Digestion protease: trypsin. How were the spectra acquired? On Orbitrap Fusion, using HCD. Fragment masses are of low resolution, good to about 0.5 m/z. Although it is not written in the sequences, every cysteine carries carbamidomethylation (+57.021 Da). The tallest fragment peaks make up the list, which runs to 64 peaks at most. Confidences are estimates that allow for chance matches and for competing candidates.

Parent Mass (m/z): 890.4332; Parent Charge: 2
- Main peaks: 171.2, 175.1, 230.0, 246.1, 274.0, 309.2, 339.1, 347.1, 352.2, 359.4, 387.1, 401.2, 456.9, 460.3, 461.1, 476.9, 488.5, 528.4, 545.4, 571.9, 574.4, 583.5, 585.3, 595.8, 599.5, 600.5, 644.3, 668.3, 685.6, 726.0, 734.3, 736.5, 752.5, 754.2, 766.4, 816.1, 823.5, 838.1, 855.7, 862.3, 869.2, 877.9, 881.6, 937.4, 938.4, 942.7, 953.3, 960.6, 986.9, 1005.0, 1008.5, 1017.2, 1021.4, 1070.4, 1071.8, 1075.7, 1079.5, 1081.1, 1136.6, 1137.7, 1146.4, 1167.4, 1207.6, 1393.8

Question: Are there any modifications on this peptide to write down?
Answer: None.

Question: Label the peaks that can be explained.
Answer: y1 175.1, y6 736.5, y7 823.5, y8 937.4, y9 1008.5, y10 1079.5, y11 1136.6, y12 1207.6, y13 1393.8, y14++ 754.2, b3 274.0, b4 387.1, b6 644.3, y2 or a3 246.1, precursor-H2O++ 881.6, y11 M+1 1137.7

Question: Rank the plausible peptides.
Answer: AAMIWAGAANSFTNQAR, 99%

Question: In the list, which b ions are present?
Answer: b3, b4 and b6.

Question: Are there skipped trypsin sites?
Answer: Count: 0.